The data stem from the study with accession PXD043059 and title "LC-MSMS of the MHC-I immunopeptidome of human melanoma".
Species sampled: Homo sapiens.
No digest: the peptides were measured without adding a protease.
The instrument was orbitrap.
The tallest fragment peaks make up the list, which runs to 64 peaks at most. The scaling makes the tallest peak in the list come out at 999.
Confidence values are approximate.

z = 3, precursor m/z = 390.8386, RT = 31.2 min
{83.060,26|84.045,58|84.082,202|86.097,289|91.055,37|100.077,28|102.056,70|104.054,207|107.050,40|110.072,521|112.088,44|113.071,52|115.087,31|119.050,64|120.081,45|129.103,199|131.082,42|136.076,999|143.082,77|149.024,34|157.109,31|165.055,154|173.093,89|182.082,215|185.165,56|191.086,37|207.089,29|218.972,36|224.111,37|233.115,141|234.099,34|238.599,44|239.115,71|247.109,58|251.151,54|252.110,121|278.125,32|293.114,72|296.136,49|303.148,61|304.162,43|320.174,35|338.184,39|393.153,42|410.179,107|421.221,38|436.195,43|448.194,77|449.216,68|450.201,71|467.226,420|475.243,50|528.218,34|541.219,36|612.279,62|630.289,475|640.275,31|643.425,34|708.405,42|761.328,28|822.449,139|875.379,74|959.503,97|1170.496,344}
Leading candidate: GTHNMYREY (near certain, 99%)
Molecular formula: C50H71N15O16S
Monoisotopic mass: 1169.4924 Da
Precursor mass error: +1.3 ppm
Share of listed intensity explained: 62%
Bond coverage: 5 of 8
Source protein: Large ribosomal subunit protein eL20 (RPL18A, Q02543)
Organism: Homo sapiens
Neutral mass: 1169.494 Da
Explained peaks: Imm-Y 136.08 | Imm-H 110.07 | y4 630.29 | y3 467.23 | parent 1170.50 | y1 182.08 | Imm-M 104.05 | HN internal 252.11 | b4 410.18 | y6 875.38 | y2-H2O 293.11 | y3-NH3 450.20 | TH internal 239.12 | Imm-E 102.06 | y3-H2O 449.22 | y4-H2O 612.28 | Imm-E-H2O 84.05 | b3 296.14 | Imm-R-NH3 112.09 | a2 131.08 | b4-NH3 393.15 | b5 541.22 | YR internal 320.17 | b3-H2O 278.13 | y5 761.33